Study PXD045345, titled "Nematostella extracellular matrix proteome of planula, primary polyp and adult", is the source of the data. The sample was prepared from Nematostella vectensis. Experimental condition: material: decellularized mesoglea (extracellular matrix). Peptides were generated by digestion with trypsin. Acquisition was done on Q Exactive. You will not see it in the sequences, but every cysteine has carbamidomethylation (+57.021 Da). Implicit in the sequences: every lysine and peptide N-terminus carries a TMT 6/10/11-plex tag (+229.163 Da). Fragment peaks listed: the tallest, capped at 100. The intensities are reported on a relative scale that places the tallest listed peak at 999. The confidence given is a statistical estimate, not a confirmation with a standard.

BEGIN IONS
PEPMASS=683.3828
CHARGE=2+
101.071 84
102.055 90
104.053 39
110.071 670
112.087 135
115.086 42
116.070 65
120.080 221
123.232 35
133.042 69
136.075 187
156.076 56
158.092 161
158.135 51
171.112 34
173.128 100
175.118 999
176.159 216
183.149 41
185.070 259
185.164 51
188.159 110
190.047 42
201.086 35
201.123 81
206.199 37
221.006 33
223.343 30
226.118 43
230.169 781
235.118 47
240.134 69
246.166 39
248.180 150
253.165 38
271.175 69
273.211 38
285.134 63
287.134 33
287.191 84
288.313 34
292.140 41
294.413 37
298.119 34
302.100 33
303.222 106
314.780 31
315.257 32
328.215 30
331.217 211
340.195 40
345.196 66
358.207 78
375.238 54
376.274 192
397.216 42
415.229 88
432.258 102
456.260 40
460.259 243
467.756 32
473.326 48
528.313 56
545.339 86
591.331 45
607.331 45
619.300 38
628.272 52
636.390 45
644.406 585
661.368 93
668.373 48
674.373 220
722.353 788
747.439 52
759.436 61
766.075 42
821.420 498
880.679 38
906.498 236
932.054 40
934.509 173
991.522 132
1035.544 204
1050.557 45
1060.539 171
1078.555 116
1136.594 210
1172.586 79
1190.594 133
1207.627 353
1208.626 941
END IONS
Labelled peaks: [(175.118, "y1"), (375.238, "y3"), (432.258, "y4"), (545.339, "y5"), (644.406, "y6"), (759.436, "y7"), (906.498, "y8"), (1035.544, "y9"), (331.217, "b1"), (460.259, "b2"), (607.331, "b3"), (722.353, "b4"), (821.420, "b5"), (934.509, "b6"), (991.522, "b7"), (1078.555, "b8"), (158.092, "y1-NH3"), (271.175, "y2-NH3"), (358.207, "y3-NH3"), (415.229, "y4-NH3"), (528.313, "y5-NH3"), (1060.539, "b8-H2O"), (303.222, "a1"), (1050.557, "a8"), (674.373, "precursor-H2O++"), (171.112, "LG internal"), (173.128, "SL-CO internal"), (201.123, "SL internal"), (102.055, "imm E"), (112.087, "imm R-NH3"), (120.080, "imm F"), (230.169, "whole tag")]
Putative peptide: TEFDVLGSLR
Certainty: very strong
PTMs: only the fixed ones | Error: +0.6 ppm | Intensity explained: 55% | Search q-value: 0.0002 | Order not shown by the fragments: none